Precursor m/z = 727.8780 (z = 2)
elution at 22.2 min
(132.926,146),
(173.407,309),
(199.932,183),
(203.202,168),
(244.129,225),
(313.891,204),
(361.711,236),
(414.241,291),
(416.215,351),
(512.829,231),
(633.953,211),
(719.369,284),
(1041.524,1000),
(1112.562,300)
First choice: KDVAPSEVVNPGDK
Reliability: probable
Modified residues: none | Chemical formula: C62H103N17O23 | Monoisotopic mass: 1453.7413 Da | Error: +0.1 ppm | Matched intensity: 52% | Bonds covered: 4 of 13 | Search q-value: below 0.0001 | From protein: 30S ribosomal protein S1 (rpsA, A0A0D8FSJ1) | Position in protein: 79-92 | Organism: Ferrimicrobium acidiphilum | Measured neutral mass: 1453.741 Da | Residues whose order the peaks leave open: K1-D2, P5-N10, P11-K14
Peak assignments: 244.129: b2, 416.215: y4, 719.369: parent-NH3++, 1041.524: y10, 1112.562: y11

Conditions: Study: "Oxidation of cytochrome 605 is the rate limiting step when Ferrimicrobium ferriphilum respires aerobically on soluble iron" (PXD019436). The analysed material came from Ferrimicrobium acidiphilum DSM 19497. Sample details: strain: DSM 19497; material: cells. Enzyme used for proteolysis: trypsin. MS/MS on Orbitrap Fusion, fragmentation by HCD.